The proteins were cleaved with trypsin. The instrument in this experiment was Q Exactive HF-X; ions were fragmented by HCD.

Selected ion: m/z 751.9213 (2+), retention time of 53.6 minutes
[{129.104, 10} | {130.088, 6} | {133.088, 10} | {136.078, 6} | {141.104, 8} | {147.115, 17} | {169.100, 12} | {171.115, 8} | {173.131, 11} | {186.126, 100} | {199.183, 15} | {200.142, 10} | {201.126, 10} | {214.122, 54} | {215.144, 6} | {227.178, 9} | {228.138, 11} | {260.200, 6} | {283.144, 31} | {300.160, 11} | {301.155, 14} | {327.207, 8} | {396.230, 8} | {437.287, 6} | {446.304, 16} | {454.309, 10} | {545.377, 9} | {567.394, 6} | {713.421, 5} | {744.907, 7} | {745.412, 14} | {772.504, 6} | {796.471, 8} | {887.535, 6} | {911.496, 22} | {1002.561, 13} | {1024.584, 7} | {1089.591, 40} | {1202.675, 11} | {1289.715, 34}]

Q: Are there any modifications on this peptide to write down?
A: Yes, specifically deamidation on N6.

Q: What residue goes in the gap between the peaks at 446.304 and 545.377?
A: Delta = 99.073; match: valine (V) (residue mass 99.068).

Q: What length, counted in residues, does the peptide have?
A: The peptide has 14 residues.

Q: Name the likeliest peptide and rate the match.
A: NVSLSN(deam)DNIVSLVK, secure, 98%

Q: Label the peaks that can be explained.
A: 129.104 [y1-H2O] | 130.088 [y1-NH3] | 147.115 [y1] | 173.131 [internal SL-CO] | 186.126 [a2] | 200.142 [internal NI-CO] | 201.126 [internal SL] | 214.122 [b2] | 228.138 [internal NI] | 283.144 [b3-H2O] | 301.155 [b3] | 327.207 [internal NIV] | 396.230 [b4-H2O] | 446.304 [y4] | 545.377 [y5] | 772.504 [y7] | 887.535 [y8] | 1002.561 [y9] | 1089.591 [y10] | 1202.675 [y11] | 1289.715 [y12]

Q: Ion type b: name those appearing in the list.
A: b2 and b3.

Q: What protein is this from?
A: Nitroreductase (CKN69_10415, A0A2R8A0D6, Carnobacterium divergens), residues 21 to 34; number of other genes with the same peptide: 1.

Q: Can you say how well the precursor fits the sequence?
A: Calculated m/z 751.9067 implies an error of +19.5 ppm.